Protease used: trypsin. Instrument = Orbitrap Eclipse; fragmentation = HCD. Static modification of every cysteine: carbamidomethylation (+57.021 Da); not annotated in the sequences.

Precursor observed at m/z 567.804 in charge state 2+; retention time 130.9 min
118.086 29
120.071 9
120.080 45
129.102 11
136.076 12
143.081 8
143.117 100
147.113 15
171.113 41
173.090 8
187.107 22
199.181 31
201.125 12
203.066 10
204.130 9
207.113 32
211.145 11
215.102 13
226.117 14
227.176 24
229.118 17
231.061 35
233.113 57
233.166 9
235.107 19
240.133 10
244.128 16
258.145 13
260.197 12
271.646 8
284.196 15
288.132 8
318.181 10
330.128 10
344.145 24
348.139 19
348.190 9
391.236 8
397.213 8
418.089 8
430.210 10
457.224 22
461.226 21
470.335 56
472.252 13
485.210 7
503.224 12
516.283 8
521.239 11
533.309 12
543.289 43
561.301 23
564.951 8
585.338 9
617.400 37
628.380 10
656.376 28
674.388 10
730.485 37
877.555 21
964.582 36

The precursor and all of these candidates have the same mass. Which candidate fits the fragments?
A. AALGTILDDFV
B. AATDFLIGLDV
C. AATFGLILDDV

Best fit: C
Matched b and y fragment ions: 2 for A, 4 for B and 8 for C.

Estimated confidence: near certain
Explained peaks: y1+ at 118.086; F immonium at 120.080; b2+ at 143.081; y2-H2O+ at 215.102; b3-H2O+ at 226.117; y2+ at 233.113; b3+ at 244.128; int(GLI) at 284.196; int(FGL) at 318.181; y3-H2O+ at 330.128; int(LDD) at 344.145; y3+ at 348.139; b5-H2O+ at 430.210; y4+ at 461.226; a6+ at 533.309; b6-H2O+ at 543.289; b6+ at 561.301; b7-H2O+ at 656.376; b7+ at 674.388